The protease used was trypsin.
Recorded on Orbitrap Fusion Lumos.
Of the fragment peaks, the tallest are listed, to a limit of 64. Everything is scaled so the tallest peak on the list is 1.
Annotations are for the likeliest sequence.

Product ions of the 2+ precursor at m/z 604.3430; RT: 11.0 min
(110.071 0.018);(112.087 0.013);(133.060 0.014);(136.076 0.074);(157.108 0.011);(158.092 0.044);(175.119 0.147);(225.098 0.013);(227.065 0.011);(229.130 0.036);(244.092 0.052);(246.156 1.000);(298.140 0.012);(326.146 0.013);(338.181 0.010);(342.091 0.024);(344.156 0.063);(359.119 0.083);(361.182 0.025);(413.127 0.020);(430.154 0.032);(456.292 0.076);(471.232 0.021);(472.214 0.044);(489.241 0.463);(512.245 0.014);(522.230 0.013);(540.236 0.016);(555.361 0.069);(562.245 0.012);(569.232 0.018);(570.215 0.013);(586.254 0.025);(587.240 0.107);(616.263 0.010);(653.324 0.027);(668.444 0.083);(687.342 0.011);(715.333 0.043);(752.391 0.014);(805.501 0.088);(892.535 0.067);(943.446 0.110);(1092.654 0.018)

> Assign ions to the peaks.
175.119 = y1 +R; 456.292 = y4 +PAL; 555.361 = y5 +V; 668.444 = y6 +L; 805.501 = y7 +H; 892.535 = y8 +S; 1092.654 = y10 +SL; 540.236 = b5; 653.324 = b6 +L; 752.391 = b7 +V; 157.108 = y1-H2O; 158.092 = y1-NH3; 298.140 = b3-H2O; 522.230 = b5-H2O; 512.245 = a5; 338.181 = int. LSH; 110.071 = imm(H); 112.087 = imm(R-NH3)

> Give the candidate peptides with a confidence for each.
1. DSLSHLVPALR: 99%

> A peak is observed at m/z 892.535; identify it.
That peak, m/z 892.535, is y8: the last 8 residues (SHLVPALR), charge 1+.

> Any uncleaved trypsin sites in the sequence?
None present.

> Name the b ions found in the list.
b5, b6 and b7.

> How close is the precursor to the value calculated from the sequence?
Calc. m/z 604.3433, error -0.5 ppm.